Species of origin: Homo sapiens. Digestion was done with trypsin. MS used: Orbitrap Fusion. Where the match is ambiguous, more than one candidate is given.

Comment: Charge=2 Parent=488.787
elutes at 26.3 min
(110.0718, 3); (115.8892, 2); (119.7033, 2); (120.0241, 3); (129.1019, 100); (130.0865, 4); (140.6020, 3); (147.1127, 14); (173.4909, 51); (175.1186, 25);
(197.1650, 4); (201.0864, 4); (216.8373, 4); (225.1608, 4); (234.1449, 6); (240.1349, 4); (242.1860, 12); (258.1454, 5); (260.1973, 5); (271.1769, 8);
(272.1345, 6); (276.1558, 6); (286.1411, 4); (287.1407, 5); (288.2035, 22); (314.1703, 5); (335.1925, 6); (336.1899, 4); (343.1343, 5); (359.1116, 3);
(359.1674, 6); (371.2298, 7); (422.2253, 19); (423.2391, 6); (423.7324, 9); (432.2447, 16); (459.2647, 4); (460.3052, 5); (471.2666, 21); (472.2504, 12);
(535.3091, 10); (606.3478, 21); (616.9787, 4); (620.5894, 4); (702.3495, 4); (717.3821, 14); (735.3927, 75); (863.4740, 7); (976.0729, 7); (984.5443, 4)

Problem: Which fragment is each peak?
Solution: 129.1019 [y1-H2O], 130.0865 [y1-NH3], 147.1127 [y1], 225.1608 [b2-NH3], 234.1449 [y2], 242.1860 [b2], 314.1703 [EAI internal], 335.1925 [y3], 371.2298 [b3], 422.2253 [y4], 423.2391 [y8-H2O++], 423.7324 [y8-NH3++], 432.2447 [y8++], 535.3091 [y5], 606.3478 [y6], 717.3821 [y7-H2O], 735.3927 [y7], 863.4740 [y8]

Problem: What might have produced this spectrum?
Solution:
1) LKEAISTSK (secure, 99%)

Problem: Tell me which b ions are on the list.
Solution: b2 and b3.